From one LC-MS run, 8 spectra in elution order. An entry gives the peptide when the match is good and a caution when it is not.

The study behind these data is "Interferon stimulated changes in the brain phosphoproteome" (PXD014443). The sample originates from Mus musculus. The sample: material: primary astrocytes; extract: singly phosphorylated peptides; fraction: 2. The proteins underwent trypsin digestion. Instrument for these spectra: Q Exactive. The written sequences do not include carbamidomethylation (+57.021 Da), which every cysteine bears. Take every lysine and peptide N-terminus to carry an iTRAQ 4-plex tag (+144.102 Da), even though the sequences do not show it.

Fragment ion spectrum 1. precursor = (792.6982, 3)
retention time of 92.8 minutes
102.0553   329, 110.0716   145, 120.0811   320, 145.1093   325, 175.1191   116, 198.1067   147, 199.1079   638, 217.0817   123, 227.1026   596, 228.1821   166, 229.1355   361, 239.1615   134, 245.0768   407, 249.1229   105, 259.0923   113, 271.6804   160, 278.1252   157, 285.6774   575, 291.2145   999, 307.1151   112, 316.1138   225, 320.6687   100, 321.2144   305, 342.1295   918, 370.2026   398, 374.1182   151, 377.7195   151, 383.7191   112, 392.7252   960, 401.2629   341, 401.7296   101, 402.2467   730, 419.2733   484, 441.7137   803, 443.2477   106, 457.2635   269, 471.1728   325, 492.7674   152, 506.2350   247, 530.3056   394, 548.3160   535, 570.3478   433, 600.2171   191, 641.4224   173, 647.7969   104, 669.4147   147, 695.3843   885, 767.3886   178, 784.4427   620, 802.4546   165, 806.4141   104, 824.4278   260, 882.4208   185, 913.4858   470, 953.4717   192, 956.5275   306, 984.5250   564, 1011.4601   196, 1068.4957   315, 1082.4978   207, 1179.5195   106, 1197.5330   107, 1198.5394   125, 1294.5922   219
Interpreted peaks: 291.2145 y1 +K, 419.2733 y2 +Q, 548.3160 y3 +E, 695.3843 y4 +F, 824.4278 y5 +E, 953.4717 y6 +E, 1068.4957 y7 +D, 1197.5330 y8 +E, 1294.5922 y9 +P, 647.7969 y9++, 278.1252 b3++ +RSS(ph), 767.3886 b5 +LV, 882.4208 b6 +D, 441.7137 b6++, 1011.4601 b7 +E, 506.2350 b7++, 1082.4978 b8 +A, 401.2629 y2-H2O, 402.2467 y2-NH3, 530.3056 y3-H2O, 806.4141 y5-H2O, 1179.5195 y8-H2O, 457.2635 b3-H3PO4, 229.1355 b3-H3PO4++, 570.3478 b4-H3PO4, 285.6774 b4-H3PO4++, 669.4147 b5-H3PO4, 784.4427 b6-H3PO4, 392.7252 b6-H3PO4++, 913.4858 b7-H3PO4, 984.5250 b8-H3PO4, 492.7674 b8-H3PO4++, 199.1079 internal-PE-CO, 217.0817 internal-DE-CO, 227.1026 internal-PE, 245.0768 internal-DE, 259.0923 internal-EE, 316.1138 internal-DEA, 342.1295 internal-PED, 374.1182 internal-EDE, 471.1728 internal-PEDE, 600.2171 internal-PEDEE, 102.0553 E immonium, 120.0811 F immonium, 145.1093 tag ion, 1198.5394 y8 isotope
Candidates, best first:
- RSS(ph)LVDEAPEDEEFEQK (prob. 70%)
- RS(ph)SLVDEAPEDEEFEQK (prob. 25%)
Taxon: Mus musculus

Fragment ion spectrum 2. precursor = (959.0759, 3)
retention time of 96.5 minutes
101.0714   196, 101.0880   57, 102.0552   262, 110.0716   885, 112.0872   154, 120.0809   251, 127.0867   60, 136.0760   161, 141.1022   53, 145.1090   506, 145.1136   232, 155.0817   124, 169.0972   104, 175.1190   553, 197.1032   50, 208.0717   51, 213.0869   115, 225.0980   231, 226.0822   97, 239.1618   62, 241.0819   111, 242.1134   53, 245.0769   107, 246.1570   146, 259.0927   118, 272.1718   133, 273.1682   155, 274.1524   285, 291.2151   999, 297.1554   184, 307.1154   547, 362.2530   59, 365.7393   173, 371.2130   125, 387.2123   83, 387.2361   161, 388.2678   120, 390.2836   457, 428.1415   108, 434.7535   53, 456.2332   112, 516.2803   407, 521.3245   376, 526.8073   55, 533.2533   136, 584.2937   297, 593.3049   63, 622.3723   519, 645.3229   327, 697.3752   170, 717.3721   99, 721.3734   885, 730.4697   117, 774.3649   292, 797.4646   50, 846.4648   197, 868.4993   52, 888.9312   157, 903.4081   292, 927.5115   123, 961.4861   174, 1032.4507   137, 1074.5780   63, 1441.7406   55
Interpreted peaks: 291.2151 y1 +K, 390.2836 y2 +V, 521.3245 y3 +M, 622.3723 y4 +T, 846.4648 y6 +SH, 961.4861 y7 +D, 1074.5780 y8 +L, 274.1524 b1 +E, 387.2361 b2 +L, 516.2803 b3 +E, 645.3229 b4 +E, 774.3649 b5 +E, 903.4081 b6 +E, 1032.4507 b7 +E, 371.2130 y5-H2O++, 593.3049 y9-H2O++, 246.1570 a1, 197.1032 internal-SH-CO, 225.0980 internal-SH, 241.0819 internal-EE-H2O, 245.0769 internal-DE, 259.0927 internal-EE, 102.0552 E immonium, 110.0716 H immonium, 145.1090 tag ion
Candidates, best first:
- ELEEEEENS(ph)DEDELDSHTMVK (prob. 99%)
Monoisotopic mass: 2874.1882 Da; Taxon: Mus musculus

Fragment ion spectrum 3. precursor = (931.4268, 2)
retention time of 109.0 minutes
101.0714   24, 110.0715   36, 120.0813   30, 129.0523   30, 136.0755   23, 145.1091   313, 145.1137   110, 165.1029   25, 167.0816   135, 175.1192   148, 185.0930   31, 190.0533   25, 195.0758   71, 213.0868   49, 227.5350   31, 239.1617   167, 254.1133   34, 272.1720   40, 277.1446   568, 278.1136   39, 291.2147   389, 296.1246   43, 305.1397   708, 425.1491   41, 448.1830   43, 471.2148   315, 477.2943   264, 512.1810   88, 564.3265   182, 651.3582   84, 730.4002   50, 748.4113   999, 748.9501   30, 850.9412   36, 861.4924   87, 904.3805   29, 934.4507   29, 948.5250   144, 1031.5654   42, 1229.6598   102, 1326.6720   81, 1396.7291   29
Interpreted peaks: 291.2147 y1 +K, 477.2943 y2 +W, 564.3265 y3 +S, 651.3582 y4 +S, 748.4113 y5 +P, 861.4924 y6 +L, 948.5250 y7 +S, 305.1397 b1 +C, 730.4002 y5-H2O, 1031.5654 y8-CH4SO, 1229.6598 y10-CH4SO, 471.2148 b3-H3PO4, 277.1446 a1, 167.0816 internal-PS-H2O, 185.0930 internal-PS, 145.1091 tag ion
Candidates, best first:
- CPS(ph)PTM(ox)SLPSSWK (prob. 95%)
Monoisotopic mass: 1860.8395 Da; Taxon: Mus musculus

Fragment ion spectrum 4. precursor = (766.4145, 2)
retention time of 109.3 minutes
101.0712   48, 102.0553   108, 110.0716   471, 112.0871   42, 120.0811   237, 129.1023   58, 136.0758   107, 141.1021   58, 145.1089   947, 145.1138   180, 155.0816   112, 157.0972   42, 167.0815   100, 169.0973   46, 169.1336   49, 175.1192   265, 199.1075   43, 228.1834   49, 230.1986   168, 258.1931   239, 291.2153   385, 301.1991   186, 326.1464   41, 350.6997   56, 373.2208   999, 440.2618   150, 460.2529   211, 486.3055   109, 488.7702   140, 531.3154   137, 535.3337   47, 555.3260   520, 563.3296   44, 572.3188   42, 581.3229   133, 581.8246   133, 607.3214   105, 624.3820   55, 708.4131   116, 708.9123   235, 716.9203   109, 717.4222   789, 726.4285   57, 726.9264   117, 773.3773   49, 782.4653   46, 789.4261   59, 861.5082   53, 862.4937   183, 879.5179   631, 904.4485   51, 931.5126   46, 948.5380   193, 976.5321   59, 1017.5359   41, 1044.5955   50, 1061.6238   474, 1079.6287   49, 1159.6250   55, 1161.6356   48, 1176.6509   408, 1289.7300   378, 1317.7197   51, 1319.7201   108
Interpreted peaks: 291.2153 y1 +K, 782.4653 y5, 879.5179 y6 +P, 440.2618 y6++, 258.1931 b1 +I, 373.2208 b2 +D, 486.3055 b3 +I, 861.5082 y6-H2O, 862.4937 y6-NH3, 948.5380 y7-H3PO4, 1061.6238 y8-H3PO4, 531.3154 y8-H3PO4++, 1176.6509 y9-H3PO4, 555.3260 b4-H3PO4, 572.3188 b9-H3PO4++, 230.1986 a1, 717.4222 precursor-H3PO4++, 112.0871 R-NH3 immonium, 120.0811 F immonium, 145.1089 tag ion
Candidates, best first:
- IDIS(ph)PSTFRK (prob. 99%)
Monoisotopic mass: 1530.8051 Da; Taxon: Mus musculus

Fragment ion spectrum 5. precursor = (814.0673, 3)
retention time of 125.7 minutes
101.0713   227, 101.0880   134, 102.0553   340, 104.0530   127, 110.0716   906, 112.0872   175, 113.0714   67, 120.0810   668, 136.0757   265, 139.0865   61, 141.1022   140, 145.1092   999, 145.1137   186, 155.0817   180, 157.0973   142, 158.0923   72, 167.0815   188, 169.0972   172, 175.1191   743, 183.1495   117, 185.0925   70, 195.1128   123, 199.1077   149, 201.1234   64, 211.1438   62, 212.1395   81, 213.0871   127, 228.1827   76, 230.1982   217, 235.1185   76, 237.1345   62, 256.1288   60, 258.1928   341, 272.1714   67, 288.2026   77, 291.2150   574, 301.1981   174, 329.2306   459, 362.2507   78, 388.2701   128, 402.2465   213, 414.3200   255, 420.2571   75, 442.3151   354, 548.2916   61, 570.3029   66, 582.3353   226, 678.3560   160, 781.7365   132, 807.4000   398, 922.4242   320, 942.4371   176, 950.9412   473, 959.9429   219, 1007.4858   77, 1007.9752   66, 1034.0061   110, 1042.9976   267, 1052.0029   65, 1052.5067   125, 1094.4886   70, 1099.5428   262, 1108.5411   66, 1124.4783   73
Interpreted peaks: 175.1191 y1 +R, 288.2026 y2 +L, 402.2465 y3 +N, 678.3560 y5 +FE, 807.4000 y6 +E, 922.4242 y7 +D, 1124.4783 y9 +SD, 258.1928 b1 +I, 329.2306 b2 +A, 442.3151 b3 +L, 158.0923 y1-NH3, 950.9412 y18-H3PO4++, 1007.4858 y19-H3PO4++, 1042.9976 y20-H3PO4++, 230.1982 a1, 414.3200 a3, 102.0553 E immonium, 112.0872 R-NH3 immonium, 120.0810 F immonium, 145.1092 tag ion
Candidates, best first:
- IALPAPRGS(ph)GTASDDEFENLR (prob. 45%)
- IALPAPRGSGT(ph)ASDDEFENLR (prob. 30%)
- IALPAPRGSGTAS(ph)DDEFENLR (prob. 10%)
Taxon: Mus musculus

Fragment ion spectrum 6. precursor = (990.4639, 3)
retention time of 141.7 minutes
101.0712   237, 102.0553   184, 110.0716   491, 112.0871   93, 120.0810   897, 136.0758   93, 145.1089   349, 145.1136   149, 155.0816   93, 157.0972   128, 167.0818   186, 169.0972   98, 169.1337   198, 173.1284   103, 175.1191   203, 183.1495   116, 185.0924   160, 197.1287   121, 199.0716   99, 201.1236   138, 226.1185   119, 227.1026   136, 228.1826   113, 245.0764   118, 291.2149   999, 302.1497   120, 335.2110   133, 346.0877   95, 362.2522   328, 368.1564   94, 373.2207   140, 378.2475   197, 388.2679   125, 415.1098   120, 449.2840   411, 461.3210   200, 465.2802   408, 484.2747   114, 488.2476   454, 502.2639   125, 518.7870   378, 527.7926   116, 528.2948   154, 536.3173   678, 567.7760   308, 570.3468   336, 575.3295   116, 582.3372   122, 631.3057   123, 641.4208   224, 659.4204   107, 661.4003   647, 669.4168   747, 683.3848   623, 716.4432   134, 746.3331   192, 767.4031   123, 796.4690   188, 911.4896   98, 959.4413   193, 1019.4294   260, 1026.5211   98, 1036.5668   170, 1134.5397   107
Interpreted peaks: 291.2149 y1 +K, 362.2522 y2 +A, 449.2840 y3 +S, 536.3173 y4 +S, 683.3848 y5 +F, 796.4690 y6 +L, 911.4896 y7 +D, 1026.5211 y8 +D, 570.3468 b4-H3PO4, 669.4168 b5-H3PO4, 335.2110 b5-H3PO4++, 484.2747 b9-H3PO4++, 1134.5397 b10-H2O, 527.7926 b10-H3PO4++, 567.7760 b10-H2O++, 157.0972 internal-PS-CO, 167.0818 internal-PS-H2O, 169.1337 internal-VP-CO, 173.1284 internal-SL-CO, 185.0924 internal-PS, 197.1287 internal-VP, 201.1236 internal-SL, 245.0764 internal-DE, 346.0877 internal-DDD, 102.0553 E immonium, 112.0871 R-NH3 immonium, 120.0810 F immonium, 145.1089 tag ion
Candidates, best first:
- IRSS(ph)VPSGGSLFGDDEDDDLFSSAK (prob. 55%)
- IRS(ph)SVPSGGSLFGDDEDDDLFSSAK (prob. 45%)
Taxon: Mus musculus

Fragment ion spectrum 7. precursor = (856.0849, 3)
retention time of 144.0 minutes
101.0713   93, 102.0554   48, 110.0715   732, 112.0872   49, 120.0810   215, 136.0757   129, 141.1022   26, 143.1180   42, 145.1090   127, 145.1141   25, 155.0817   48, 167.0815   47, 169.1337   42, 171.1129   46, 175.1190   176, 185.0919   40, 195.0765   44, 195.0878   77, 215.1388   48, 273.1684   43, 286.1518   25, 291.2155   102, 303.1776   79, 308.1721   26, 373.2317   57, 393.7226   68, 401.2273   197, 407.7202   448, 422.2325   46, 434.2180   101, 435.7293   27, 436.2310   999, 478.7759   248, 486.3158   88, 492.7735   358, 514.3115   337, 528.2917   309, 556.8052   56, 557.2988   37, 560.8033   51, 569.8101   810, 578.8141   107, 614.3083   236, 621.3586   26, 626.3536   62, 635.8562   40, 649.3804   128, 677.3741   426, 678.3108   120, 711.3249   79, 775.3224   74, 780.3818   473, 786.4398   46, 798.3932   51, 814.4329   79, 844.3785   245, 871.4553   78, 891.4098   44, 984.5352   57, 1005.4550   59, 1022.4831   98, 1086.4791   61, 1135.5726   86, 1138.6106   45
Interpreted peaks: 175.1190 y1 +R, 303.1776 y2 +Q, 434.2180 y3 +M, 678.3108 y5 +PM(ox), 273.1684 b1 +Q, 401.2273 b3 +GA, 514.3115 b4 +I, 677.3741 b5 +Y, 814.4329 b6 +H, 407.7202 b6++, 871.4553 b7 +G, 436.2310 b7++, 984.5352 b8 +L, 492.7735 b8++, 528.2917 b9++ +A, 578.8141 b10++ +T, 286.1518 y2-NH3, 614.3083 y5-CH4SO, 844.3785 y7-H3PO4, 1086.4791 y9-H3PO4, 1138.6106 b10-H2O, 569.8101 b10-H2O++, 626.3536 b11-H2O++, 373.2317 a3, 486.3158 a4, 649.3804 a5, 786.4398 a6, 143.1180 internal-GL-CO, 171.1129 internal-GL, 195.0878 internal-HG, 215.1388 internal-TL, 308.1721 internal-HGL, 101.0713 Q immonium, 110.0715 H immonium, 112.0872 R-NH3 immonium, 136.0757 Y immonium, 145.1090 tag ion
Candidates, best first:
- QGAIYHGLATLLNQPS(ph)PM(ox)MQR (prob. 95%)
Monoisotopic mass: 2565.2355 Da; Taxon: Mus musculus

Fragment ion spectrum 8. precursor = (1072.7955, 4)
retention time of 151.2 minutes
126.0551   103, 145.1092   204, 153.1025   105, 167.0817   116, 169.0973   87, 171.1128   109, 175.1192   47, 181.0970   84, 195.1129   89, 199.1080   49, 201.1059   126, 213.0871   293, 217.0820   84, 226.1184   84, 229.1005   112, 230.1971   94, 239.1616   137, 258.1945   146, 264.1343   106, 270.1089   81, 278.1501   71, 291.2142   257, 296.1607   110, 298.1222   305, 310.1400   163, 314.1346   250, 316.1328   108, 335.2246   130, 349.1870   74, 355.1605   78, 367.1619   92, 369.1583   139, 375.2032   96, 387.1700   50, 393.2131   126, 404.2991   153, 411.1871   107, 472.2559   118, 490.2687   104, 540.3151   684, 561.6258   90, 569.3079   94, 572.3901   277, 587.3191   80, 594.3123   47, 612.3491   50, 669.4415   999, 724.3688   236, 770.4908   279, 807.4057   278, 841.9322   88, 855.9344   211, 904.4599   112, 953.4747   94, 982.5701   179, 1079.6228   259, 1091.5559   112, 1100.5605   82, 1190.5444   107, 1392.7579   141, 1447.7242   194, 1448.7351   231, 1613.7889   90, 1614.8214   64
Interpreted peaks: 291.2142 y1 +K, 404.2991 y2 +L, 572.3901 y4 +PA, 669.4415 y5 +P, 335.2246 y5++, 770.4908 y6 +T, 982.5701 y8 +PD, 1079.6228 y9 +P, 540.3151 y9++, 1392.7579 y12 +PDT, 258.1945 b1 +I, 612.3491 b4 +PQE, 1447.7242 b12, 724.3688 b12++, 1614.8214 y31-H3PO4++, 807.4057 b14-H3PO4++, 855.9344 b15-H3PO4++, 904.4599 b16-H3PO4++, 1100.5605 b20-H3PO4++, 230.1971 a1, 169.0973 internal-PA, 171.1128 internal-PT-CO, 181.0970 internal-PT-H2O, 195.1129 internal-PP, 199.1080 internal-PT, 201.1059 internal-PM-CO, 213.0871 internal-DP, 217.0820 internal-DT, 226.1184 internal-PQ, 229.1005 internal-PM, 270.1089 internal-GDP, 278.1501 internal-PPT-H2O, 296.1607 internal-PPT, 298.1222 internal-PMS-H2O, 310.1400 internal-PPD, 314.1346 internal-SPE, 316.1328 internal-PMS, 355.1605 internal-PQE, 387.1700 internal-PMSA, 393.2131 internal-PPPT, 411.1871 internal-PSPE, 490.2687 internal-PPPPT, 587.3191 internal-PPPPPT, 145.1092 tag ion, 1448.7351 b12 isotope
Candidates, best first:
- IPQEPRPSPEGDPS(ph)PPPPPTPMSALVPDTPPDTPPALK (prob. 90%)
Monoisotopic mass: 4287.1418 Da; Taxon: Mus musculus